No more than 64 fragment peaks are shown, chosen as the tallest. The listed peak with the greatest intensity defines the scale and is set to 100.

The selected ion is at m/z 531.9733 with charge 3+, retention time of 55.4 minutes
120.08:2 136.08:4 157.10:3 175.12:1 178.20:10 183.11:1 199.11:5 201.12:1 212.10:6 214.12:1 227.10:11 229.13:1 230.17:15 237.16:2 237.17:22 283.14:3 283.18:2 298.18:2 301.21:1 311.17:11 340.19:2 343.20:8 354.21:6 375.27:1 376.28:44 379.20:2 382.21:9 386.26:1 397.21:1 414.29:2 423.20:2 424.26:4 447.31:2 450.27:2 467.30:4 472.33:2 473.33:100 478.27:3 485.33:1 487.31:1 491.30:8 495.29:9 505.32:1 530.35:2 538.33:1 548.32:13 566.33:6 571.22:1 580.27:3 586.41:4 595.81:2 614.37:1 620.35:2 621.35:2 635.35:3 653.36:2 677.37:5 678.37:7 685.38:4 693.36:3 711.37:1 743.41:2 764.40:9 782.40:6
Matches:
1. APNVLASEPEIPK[TMT6plex] | 99%
PTMs: a TMT 6/10/11-plex tag on K13 | Formula: C69[13C]4H121N16[15N]O22 | Error: +0.3 ppm | Share of listed intensity explained: 74% | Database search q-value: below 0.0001 | Taxon: Mus musculus
Explained peaks:
199.11 → int. EP-CO
212.10 → int. PN
214.12 → int. NV
227.10 → int. EP
230.17 → cleaved tag
237.17 → y2^2+
283.14 → b3
311.17 → int. PNV
340.19 → int. PEI
354.21 → a4
376.28 → y1
382.21 → b4
424.26 → int. PNVL
467.30 → a5
473.33 → y2
478.27 → b5-NH3
495.29 → b5
538.33 → a6
548.32 → b6-H2O
566.33 → b6
586.41 → y3
635.35 → b7-H2O
653.36 → b7
764.40 → b8-H2O
782.40 → b8

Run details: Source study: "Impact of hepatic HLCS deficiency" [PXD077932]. Material from Mus musculus was analysed. The peptides result from digestion with trypsin. The instrument was Orbitrap Fusion Lumos, and the fragmentation method was HCD.